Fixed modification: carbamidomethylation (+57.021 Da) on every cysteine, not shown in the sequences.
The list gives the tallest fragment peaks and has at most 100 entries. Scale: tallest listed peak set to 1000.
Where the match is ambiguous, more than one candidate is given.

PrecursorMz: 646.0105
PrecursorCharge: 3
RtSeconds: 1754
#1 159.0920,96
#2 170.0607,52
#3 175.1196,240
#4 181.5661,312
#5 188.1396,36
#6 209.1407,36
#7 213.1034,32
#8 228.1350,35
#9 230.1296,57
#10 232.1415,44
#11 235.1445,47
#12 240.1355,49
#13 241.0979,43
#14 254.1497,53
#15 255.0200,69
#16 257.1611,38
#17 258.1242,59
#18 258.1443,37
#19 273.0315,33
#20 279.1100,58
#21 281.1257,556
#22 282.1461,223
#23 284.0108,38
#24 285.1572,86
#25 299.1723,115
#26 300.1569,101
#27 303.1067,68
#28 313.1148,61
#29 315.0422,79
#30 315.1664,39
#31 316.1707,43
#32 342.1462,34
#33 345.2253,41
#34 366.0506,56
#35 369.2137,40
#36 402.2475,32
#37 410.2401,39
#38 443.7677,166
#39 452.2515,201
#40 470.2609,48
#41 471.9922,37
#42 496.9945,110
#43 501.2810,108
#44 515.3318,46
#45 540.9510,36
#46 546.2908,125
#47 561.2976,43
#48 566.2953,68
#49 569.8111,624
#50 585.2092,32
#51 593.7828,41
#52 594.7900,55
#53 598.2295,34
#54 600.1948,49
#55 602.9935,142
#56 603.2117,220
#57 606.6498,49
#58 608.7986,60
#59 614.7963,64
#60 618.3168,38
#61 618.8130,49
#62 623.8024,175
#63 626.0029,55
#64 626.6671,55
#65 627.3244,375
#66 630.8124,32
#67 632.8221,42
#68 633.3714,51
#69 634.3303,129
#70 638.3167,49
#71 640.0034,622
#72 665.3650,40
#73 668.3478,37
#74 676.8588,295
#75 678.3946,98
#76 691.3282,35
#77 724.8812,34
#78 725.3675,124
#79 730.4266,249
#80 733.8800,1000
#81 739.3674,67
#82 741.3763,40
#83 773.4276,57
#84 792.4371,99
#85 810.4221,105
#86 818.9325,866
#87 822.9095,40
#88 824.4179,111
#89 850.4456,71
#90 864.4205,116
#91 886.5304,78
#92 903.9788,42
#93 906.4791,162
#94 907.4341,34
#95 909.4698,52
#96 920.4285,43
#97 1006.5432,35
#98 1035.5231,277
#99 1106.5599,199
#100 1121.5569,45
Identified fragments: 733.8800 -> y12++; 818.9325 -> y13++; 569.8111 -> y9++; 640.0034 -> precursor-H2O+++; 627.3244 -> y10++; 676.8588 -> y11++; 730.4266 -> y6+; 175.1196 -> y1+; 282.1461 -> b2-H2O+; 452.2515 -> b3-H2O+; 443.7677 -> y7++; 602.9935 -> y14+++; 546.2908 -> y13+++; 725.3675 -> y12-NH3++; 501.2810 -> y8++; 810.4221 -> y13-NH3++; 300.1569 -> b2+; 285.1572 -> internal K[+42.0106]N; 886.5304 -> y7+; 566.2953 -> b4-H2O+; 594.7900 -> b9-H2O++; 633.3714 -> y5+; 618.8130 -> y10-NH3++; 470.2609 -> b3+; 561.2976 -> y9-NH3++; 903.9788 -> y14++; 665.3650 -> b5-H2O+; 741.3763 -> b12-H2O++; 822.9095 -> b13-H2O++; 257.1611 -> y2-NH3+; 618.3168 -> y10-H2O++; 668.3478 -> y11-NH3++; 724.8812 -> y12-H2O++
Shortlist: {"EK[+42.0106]K[+42.0106]NVDHDRPPVYVR": "strong"}
Modifications: acetylation on K2 and acetylation on K3; Theoretical neutral mass: 1934.9963 Da; Precursor mass error: +6.9 ppm; Explained intensity: 55%; Bonds covered: 11 of 14; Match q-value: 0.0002; Protein match: Glycosylphosphatidylinositol anchor biosynthesis protein 11 (GPI11, Q06636); Position in protein: 30-44; Protein's organism: Saccharomyces cerevisiae; Stretches of unproven order: P11-V14

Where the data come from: The sample is from Saccharomyces cerevisiae. The sample: material: cells; medium: medium lacking leucine and uracil. Cleavage enzyme: trypsin. Acquired on Orbitrap Eclipse with HCD.